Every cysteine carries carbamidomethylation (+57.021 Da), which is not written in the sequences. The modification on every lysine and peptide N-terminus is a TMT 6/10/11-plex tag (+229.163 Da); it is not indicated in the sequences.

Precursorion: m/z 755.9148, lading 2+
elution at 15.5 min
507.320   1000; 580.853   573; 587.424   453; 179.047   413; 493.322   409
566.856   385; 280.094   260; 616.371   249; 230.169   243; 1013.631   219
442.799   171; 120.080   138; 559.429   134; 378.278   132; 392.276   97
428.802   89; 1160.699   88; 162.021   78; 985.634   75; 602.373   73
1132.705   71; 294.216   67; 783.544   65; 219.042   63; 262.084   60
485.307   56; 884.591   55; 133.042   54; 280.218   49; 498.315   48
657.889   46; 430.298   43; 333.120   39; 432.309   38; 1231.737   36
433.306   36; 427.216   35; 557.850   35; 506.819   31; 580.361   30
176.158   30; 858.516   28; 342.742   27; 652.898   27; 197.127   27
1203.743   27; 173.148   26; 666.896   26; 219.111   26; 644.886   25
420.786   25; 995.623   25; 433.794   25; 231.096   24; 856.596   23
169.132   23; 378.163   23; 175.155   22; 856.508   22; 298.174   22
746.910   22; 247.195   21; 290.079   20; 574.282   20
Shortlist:
  KPVTEFATC: 99%
Elemental formula: C62[13C]8H113N13[15N]2O19S
Share of listed intensity explained: 71%
Bond coverage: 7 of 8
Neutral mass: 1509.815 Da
Cleavage: one end was not made by the enzyme
Order not shown by the fragments: P2-V3
Fragment matches: b5^2 (507.320); b6^2 (580.853); b1 (587.424); y1 (179.047); y2 (280.094); b7^2 (616.371); cleaved tag (230.169); b5 (1013.631); b4^2 (442.799); F immonium (120.080); a1 (559.429); b6 (1160.699); a5 (985.634); a6 (1132.705); b3 (783.544); y2-18 (262.084); b4 (884.591); C(cam) immonium (133.042); b5-18^2 (498.315); b8-18^2 (657.889); y3-18 (333.120); b7 (1231.737); internal-PVTE (427.216); internal-PV (197.127); a7 (1203.743); b8^2 (666.896); internal-FA (219.111); b5-18 (995.623); b4-18^2 (433.794); internal-TE (231.096); a4 (856.596); internal-PV-28 (169.132); internal-TEF (378.163); internal-PVT (298.174); p-18^2 (746.910); internal-PVTEF (574.282)

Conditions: They suggest casein labelled with tandem mass tags (TMT) and measured in four runs, possibly as a method or standard test. The protease here was trypsin. The fragments were produced by HCD.